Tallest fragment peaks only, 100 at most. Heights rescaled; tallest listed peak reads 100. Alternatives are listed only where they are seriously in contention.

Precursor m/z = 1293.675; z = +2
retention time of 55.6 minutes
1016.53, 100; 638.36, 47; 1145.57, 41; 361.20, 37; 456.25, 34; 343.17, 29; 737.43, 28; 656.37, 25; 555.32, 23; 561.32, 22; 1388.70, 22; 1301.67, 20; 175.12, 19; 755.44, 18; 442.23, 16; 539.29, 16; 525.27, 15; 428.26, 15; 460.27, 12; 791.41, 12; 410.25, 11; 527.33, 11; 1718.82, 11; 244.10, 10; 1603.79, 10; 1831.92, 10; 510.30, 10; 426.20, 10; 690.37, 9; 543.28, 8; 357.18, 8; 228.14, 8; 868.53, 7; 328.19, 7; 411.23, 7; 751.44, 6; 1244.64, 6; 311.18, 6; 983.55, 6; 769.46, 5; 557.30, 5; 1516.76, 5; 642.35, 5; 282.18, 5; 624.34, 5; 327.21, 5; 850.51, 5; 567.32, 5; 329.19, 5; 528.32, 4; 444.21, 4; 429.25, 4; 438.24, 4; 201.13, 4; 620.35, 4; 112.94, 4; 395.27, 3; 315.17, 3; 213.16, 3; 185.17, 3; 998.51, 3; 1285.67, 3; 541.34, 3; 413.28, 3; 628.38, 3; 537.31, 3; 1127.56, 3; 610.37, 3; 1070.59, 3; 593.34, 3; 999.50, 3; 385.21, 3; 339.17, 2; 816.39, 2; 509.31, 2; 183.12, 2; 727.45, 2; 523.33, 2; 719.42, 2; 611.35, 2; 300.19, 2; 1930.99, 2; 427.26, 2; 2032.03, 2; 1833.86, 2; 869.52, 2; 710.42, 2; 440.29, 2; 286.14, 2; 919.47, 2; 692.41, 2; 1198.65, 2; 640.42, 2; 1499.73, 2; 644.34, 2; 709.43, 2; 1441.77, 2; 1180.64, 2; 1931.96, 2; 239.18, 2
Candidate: VLDGAVTVLDSQSGVEPQTETVWR [confident]
Modifications: none
Intensity explained: 77%
Bond coverage: 22 of 23
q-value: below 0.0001
Order not fixed by the main ion series: V1-L2
Peak assignments:
y1 175.12
int VT-H2O 183.12
a2 185.17
int VT 201.13
b2 213.16
int GAV 228.14
int DGA 244.10
int LDG 286.14
a3 300.19
b3 328.19
int GAVT 329.19
int DGAV 343.17
int LDGA 357.18
y2 361.20
b4 385.21
int VTVL 413.28
a5 428.26
b5-H2O 438.24
int LDSQ 444.21
b5 456.25
y3 460.27
a6 527.33
b6-H2O 537.31
b6 555.32
y4 561.32
a7 628.38
b7-H2O 638.36
b7 656.37
y5 690.37
a8 727.45
b8-H2O 737.43
b8 755.44
y6 791.41
b9-H2O 850.51
b9 868.53
y7 919.47
b10 983.55
y8-H2O 998.51
y8-NH3 999.50
y8 1016.53
b11 1070.59
y9-H2O 1127.56
y9 1145.57
b12-H2O 1180.64
b12 1198.65
y10 1244.64
b13 1285.67
y11 1301.67
y12 1388.70
b15 1441.77
y13-NH3 1499.73
y13 1516.76
y14 1603.79
y15 1718.82
y16 1831.92
y17 1930.99
y18 2032.03

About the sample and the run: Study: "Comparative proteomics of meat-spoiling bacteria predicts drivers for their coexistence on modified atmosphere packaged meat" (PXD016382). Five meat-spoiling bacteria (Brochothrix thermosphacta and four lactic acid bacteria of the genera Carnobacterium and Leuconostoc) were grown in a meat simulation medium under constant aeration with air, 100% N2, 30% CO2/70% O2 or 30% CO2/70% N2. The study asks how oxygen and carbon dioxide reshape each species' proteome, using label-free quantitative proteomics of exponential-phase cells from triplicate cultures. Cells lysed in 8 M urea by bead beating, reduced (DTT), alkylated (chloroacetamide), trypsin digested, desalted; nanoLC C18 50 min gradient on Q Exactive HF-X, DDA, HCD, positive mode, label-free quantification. Experimental condition: material: bacterial cells; medium: meat simulation medium; time: exponential growth phase. Protease used: trypsin. MS instrument: Q Exactive HF-X | fragmentation: HCD.